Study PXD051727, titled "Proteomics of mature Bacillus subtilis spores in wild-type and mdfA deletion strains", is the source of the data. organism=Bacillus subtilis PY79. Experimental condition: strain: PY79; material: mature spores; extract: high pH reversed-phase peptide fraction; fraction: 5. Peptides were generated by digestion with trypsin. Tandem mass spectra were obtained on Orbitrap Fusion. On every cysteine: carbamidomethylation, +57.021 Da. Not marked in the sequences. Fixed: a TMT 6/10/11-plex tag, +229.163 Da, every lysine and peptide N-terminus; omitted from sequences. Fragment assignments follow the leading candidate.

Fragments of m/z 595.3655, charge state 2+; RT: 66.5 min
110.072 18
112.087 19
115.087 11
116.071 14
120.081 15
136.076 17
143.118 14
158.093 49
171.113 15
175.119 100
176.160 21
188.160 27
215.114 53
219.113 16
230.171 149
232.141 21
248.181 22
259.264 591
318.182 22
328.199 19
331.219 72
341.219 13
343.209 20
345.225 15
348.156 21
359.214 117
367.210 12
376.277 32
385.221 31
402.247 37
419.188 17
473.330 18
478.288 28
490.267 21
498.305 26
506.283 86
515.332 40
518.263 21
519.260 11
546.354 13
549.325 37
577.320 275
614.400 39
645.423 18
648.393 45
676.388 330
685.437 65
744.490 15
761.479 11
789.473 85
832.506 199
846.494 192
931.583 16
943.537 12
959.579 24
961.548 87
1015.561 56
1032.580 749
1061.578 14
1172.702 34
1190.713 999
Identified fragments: R-17 immonium at 112.087 | F immonium at 120.081 | y1-17 at 158.093 | y1 at 175.119 | y2-17 at 215.114 | cleaved tag at 230.171 | y2 at 232.141 | y3-17 at 328.199 | y3 at 345.225 | y4-17 at 385.221 | y4 at 402.247 | y5-17 at 498.305 | y5 at 515.332 | y6 at 614.400 | y7 at 685.437 | y8 at 832.506
Ranked matches:
* QFAVIGLGR, 90%
PTMs: only the fixed ones; Formula: C52[13C]4H93N14[15N]O13; Calculated monoisotopic mass: 1188.7182 Da; Cleavages seen: 8 of 8; Protein: Ktr system potassium uptake protein A (ktrA, O32080); Observed mass: 1188.716 Da; Residues the ladder does not order: none